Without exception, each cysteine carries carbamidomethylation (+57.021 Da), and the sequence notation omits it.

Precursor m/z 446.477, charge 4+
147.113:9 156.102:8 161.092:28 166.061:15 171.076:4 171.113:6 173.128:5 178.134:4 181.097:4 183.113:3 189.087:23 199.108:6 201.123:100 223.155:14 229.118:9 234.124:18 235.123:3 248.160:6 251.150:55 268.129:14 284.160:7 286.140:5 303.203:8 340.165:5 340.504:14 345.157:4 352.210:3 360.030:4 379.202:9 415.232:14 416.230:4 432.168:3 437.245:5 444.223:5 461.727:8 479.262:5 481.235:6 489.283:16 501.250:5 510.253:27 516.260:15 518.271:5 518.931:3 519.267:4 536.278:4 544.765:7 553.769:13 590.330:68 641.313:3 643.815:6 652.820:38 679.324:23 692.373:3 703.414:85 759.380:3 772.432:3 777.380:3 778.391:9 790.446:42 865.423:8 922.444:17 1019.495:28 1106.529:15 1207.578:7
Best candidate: DILHPTSPGSVYHMTK
Posterior probability: 99%
Matched intensity: 62%; From protein: NAD dependent epimerase/dehydratase family protein (FEAC_10160, A0A0D8FYD1); Protein's organism: Ferrimicrobium acidiphilum; Order not shown by the fragments: D1-I2
Marked peaks: y1 147.113, internal TS-CO 161.092, internal TS-H2O 171.076, internal PT-CO 171.113, y3-H2O 2+ 181.097, internal TS 189.087, internal PT 199.108, a2 201.123, internal LH-CO 223.155, b2 229.118, y2 248.160, internal LH 251.150, internal PTS-H2O 268.129, internal PTS 286.140, y5 2+ 340.165, y9 3+ 340.504, y3 379.202, internal YHM 432.168, y8 2+ 461.727, b4 479.262, y13 3+ 481.235, y9-H2O 2+ 501.250, y9 2+ 510.253, y4 516.260, y14 3+ 518.931, y14 3+ 13C 519.267, y10-H2O 2+ 544.765, y10 2+ 553.769, y12-H2O 2+ 643.815, y12 2+ 652.820, y5 679.324, y6 778.391, y7 865.423, y8 922.444, y9 1019.495, y10 1106.529, y11 1207.578

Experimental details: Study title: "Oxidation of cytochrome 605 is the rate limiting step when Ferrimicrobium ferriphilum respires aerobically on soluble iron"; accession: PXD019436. The specimen is from Ferrimicrobium acidiphilum DSM 19497. Conditions of this sample: strain: DSM 19497; material: cells. Cleaved with trypsin. Fragmentation was carried out by HCD, with Orbitrap Fusion as the instrument.